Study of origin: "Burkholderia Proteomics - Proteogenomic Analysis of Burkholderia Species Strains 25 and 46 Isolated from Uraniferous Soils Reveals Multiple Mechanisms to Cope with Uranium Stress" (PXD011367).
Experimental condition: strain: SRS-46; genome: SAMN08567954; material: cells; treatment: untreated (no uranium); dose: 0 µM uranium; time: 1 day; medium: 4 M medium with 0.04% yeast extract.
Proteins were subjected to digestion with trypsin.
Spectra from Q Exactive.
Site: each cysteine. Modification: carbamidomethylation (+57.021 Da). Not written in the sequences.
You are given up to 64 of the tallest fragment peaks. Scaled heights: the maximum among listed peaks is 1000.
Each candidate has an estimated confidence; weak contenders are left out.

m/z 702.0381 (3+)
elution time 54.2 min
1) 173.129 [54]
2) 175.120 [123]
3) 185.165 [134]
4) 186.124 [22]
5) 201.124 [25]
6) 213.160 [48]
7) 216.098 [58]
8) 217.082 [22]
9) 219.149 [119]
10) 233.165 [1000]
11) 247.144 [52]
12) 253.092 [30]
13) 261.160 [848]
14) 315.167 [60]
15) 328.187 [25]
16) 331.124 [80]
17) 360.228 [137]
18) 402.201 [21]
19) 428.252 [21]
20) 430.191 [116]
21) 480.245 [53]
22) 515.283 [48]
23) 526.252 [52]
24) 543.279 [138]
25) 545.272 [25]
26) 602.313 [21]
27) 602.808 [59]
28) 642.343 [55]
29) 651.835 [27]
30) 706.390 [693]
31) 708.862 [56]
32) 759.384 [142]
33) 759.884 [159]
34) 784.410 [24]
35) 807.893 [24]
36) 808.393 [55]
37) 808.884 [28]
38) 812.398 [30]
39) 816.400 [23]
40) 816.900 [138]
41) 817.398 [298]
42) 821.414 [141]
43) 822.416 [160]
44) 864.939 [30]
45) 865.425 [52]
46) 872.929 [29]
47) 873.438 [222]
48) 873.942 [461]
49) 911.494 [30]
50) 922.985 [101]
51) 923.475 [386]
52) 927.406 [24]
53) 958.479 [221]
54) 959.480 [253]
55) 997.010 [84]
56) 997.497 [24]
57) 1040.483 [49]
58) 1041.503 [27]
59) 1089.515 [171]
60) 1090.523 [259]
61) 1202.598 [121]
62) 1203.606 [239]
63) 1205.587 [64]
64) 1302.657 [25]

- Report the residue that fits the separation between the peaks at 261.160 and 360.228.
  The two peaks differ by 99.068; this matches valine (V), residue mass 99.068.

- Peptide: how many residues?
  18 residues.

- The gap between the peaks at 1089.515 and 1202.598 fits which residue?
  The distance between the peaks is 113.083, which fits the residue mass of leucine or isoleucine (L/I), 113.084.

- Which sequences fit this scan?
  LFVLDTNVLMHDPSSLFR, very high, 99%

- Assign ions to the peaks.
  233.165 a2, 261.160 b2, 706.390 y6, 959.480 y8 M+1, 958.479 y8, 1089.515 y9, 821.414 y7, 360.228 b3, 185.165 internal-VL-28, 175.120 y1, 1202.598 y10, 219.149 internal-FV-28, 430.191 internal-DTNV, 331.124 internal-DTN, 315.167 internal-TNV, 216.098 internal-TN, 642.343 b11(2+), 173.129 internal-SL-28, 247.144 internal-FV, 213.160 internal-VL, 253.092 internal-HD, 872.929 y15(2+), 201.124 internal-SL, 328.187 internal-VLD, 807.893 y14-17(2+), 816.400 y14(2+), 217.082 internal-DT, 402.201 y7-18(2+), 428.252 internal-TNVL

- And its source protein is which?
  PIN domain-containing protein (VL15_16480, A0A0J5WVP4, Burkholderia cepacia), residues 141 to 158; the same sequence is also encoded elsewhere (other genes: 21).

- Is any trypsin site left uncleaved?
  No missed sites.